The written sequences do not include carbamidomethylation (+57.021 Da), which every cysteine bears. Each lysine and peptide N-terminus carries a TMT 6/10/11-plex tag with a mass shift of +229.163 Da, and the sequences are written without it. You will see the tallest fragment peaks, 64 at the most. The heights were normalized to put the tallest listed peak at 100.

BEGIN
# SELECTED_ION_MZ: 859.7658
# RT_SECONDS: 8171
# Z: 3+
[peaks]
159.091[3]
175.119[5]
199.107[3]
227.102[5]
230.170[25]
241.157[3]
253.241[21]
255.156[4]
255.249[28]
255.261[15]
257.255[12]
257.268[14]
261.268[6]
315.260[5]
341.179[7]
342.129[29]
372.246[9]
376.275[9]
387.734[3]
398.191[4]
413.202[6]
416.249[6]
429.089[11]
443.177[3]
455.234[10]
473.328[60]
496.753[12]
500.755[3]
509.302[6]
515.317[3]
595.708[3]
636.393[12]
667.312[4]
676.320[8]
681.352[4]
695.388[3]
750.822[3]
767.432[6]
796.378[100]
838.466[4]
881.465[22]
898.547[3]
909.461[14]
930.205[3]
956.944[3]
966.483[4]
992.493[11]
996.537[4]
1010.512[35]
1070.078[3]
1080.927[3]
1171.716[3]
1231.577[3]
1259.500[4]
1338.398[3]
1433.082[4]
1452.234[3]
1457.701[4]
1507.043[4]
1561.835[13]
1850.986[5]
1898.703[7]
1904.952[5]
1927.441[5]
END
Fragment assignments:
y_1 +K 376.275
y_2 +P 473.328
y_3 +Y 636.393
y_4 +M 767.432
y_5 +A 838.466
y_7 +SA 996.537
b_2 +AA 372.246
b_3 +H 509.302
b_3 2+ 255.156
b_5 +GD 681.352
b_5 2+ 341.179
b_6 +D 796.378
b_7 +I 909.461
b_7 2+ 455.234
b_8 +T 1010.512
b_11 2+ +PED 676.320
b_8-H2O 992.493
b_8-H2O 2+ 496.753
b_11-H2O 2+ 667.312
a_7 881.465
internal TP 199.107
internal PE 227.102
internal PED 342.129
internal TPED 443.177
cleaved tag 230.170
Candidates: {"AAHGDDITPEDVMSAAMYPK": "very strong, 99%"}
PTMs: only the fixed ones | Elemental formula: C106[13C]8H179N25[15N]2O36S2 | Theoretical neutral mass: 2576.2657 Da | Error: +3.8 ppm | Matched intensity: 63% | Bond coverage: 13 of 19 | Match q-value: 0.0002 | Protein match: Pyruvate carboxylase (A0A3Q2FYH2) | Species: Cyprinodon variegatus | Order taken from the database: A1-A2, G4-D5, P9-D11, V12-M13, S14-A15

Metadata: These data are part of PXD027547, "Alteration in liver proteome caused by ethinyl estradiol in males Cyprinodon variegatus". The sample comes from Cyprinodon variegatus. The digesting enzyme was trypsin. Data were collected on LTQ Orbitrap Elite.